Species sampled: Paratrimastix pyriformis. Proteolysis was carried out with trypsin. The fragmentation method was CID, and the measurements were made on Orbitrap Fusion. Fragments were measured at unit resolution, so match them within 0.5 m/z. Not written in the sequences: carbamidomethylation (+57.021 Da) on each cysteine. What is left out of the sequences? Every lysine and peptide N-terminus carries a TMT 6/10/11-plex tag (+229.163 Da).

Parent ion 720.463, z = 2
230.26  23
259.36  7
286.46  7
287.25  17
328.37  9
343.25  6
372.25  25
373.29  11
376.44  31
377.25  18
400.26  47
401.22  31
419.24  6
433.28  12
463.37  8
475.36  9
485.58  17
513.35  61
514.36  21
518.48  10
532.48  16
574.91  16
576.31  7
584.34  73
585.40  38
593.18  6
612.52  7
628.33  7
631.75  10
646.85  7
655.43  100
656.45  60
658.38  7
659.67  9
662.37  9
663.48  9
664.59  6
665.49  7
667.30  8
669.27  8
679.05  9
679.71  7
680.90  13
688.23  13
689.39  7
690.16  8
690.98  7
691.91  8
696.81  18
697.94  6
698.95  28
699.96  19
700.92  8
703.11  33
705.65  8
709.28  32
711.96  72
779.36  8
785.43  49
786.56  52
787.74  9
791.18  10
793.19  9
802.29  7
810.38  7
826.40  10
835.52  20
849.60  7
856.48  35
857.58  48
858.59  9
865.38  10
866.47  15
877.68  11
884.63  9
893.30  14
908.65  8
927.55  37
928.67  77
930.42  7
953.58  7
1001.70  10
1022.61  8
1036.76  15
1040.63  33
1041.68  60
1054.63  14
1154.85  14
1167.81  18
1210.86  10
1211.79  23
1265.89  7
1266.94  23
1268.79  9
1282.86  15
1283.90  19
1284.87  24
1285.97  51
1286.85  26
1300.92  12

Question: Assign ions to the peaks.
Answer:
785.43 → y7
856.48 → y8 +A
927.55 → y9 +A
1040.63 → y10 +L
287.25 → b1 +G
400.26 → b2 +L
513.35 → b3 +L
584.34 → b4 +A
655.43 → b5 +A
1265.89 → b11
1022.61 → y10-H2O
372.25 → a2
514.36 → b3 isotope

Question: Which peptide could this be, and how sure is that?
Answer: GLLAAPLSTLVR
Confidence: very strong

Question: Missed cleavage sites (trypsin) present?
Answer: Zero.

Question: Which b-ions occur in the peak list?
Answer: b1, b2, b3, b4, b5 and b11.